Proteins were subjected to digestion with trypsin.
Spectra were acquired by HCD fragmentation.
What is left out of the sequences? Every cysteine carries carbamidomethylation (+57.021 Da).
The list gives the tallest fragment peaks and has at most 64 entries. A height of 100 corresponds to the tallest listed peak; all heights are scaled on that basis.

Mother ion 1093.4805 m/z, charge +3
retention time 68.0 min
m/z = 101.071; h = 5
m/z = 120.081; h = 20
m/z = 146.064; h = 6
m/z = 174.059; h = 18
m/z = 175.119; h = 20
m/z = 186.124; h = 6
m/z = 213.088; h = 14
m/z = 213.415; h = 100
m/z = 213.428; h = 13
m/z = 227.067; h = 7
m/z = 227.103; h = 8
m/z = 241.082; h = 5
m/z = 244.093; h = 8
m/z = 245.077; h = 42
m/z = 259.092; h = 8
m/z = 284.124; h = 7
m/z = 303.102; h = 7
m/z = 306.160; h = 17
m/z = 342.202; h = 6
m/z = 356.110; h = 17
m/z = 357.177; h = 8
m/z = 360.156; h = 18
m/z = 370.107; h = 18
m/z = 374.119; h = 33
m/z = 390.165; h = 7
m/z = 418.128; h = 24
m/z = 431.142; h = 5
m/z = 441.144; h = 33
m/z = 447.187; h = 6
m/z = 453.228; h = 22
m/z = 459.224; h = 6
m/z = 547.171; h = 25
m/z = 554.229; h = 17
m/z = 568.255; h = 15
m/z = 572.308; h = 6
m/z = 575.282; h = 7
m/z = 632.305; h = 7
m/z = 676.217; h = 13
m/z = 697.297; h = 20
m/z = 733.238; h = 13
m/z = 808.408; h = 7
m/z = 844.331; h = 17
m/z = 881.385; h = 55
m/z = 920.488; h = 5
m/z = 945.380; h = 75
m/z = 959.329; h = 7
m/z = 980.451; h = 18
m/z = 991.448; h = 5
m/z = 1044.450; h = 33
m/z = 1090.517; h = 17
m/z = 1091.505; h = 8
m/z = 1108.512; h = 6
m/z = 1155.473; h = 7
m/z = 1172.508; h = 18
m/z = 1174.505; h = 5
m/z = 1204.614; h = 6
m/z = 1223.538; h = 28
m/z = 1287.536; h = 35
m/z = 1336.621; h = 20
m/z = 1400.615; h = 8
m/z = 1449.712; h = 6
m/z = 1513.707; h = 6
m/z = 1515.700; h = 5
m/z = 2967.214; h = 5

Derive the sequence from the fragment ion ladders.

The precursor ion (m/z 1093.4805, charge 3+) has a neutral mass of 3277.420 Da.

y fragments, read from the C-terminus, starting with one water and one proton (19.018):
y1 175.119: +156.101 = R
y2 306.160: +131.041 = M
y3 453.228: +147.068 = F
y4 568.255: +115.027 = D
y5 697.297: +129.042 = E
y6 844.331: +147.034 = M(+15.99)
y7 945.380: +101.049 = T
y8 1044.450: +99.070 = V
y9 1172.508: +128.058 = Q
y10 1287.536: +115.028 = D
y11 1400.615: +113.079 = L/I
y12 1513.707: +113.092 = L/I
Gap from the last y ion to MH+: 1764.72 = a gap, not read here

b fragments, read from the N-terminus, starting with one proton (1.007):
b1 174.059: +173.052 = M with the terminal +42.01
b2 303.102: +129.043 = E
b3 418.128: +115.026 = D
b4 547.171: +129.043 = E
b5 676.217: +129.046 = E
b6 733.238: +57.021 = G
b8 959.329: +226.091 = a mass that would fit E + P

Joining the ladders at b 959.329 and y 1513.707: 806.40 = a gap, not read here

Combined: (+42.01)-MEDEEG{226.091}{806.40}LLDQVTM(+15.99)EDFMR. These steps give only the mass of each gap. Read L as L or I.

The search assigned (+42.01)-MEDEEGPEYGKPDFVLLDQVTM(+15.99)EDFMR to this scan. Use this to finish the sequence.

226.091 Da is PE, whose residues add up to 226.095.
806.40 Da is YGKPDFV, whose residues add up to 806.396.
Calculated mass 3277.414 Da; observed 3277.420 Da.

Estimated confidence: 0.99
Peak annotations: 175.119 -> y1 +R, 306.160 -> y2 +M, 453.228 -> y3 +F, 568.255 -> y4 +D, 697.297 -> y5 +E, 844.331 -> y6 +M(+15.99), 945.380 -> y7 +T, 1044.450 -> y8 +V, 1172.508 -> y9 +Q, 1287.536 -> y10 +D, 1400.615 -> y11 +L, 1513.707 -> y12 +L, 174.059 -> b1 +(+42.01)-M, 303.102 -> b2 +E, 418.128 -> b3 +D, 547.171 -> b4 +E, 676.217 -> b5 +E, 733.238 -> b6 +G, 959.329 -> b8 +PE, 881.385 -> y7-CH4SO, 980.451 -> y8-CH4SO, 1108.512 -> y9-CH4SO, 1155.473 -> y9-NH3, 1223.538 -> y10-CH4SO, 1336.621 -> y11-CH4SO, 1449.712 -> y12-CH4SO, 146.064 -> a1, 186.124 -> int. GK, 213.088 -> int. PD, 227.067 -> int. ED-H2O, 227.103 -> int. PE, 241.082 -> int. EE-H2O, 244.093 -> int. DQ, 245.077 -> int. ED, 259.092 -> int. EE, 284.124 -> int. EGP, 342.202 -> int. LLD, 356.110 -> int. EDE-H2O, 357.177 -> int. LDQ, 360.156 -> int. PDF, 374.119 -> int. EDE, 390.165 -> int. PEY, 431.142 -> int. DEEG, 447.187 -> int. GPEY, 459.224 -> int. PDFV, 572.308 -> int. PDFVL, 575.282 -> int. PEYGK, 101.071 -> immonium Q, 120.081 -> immonium F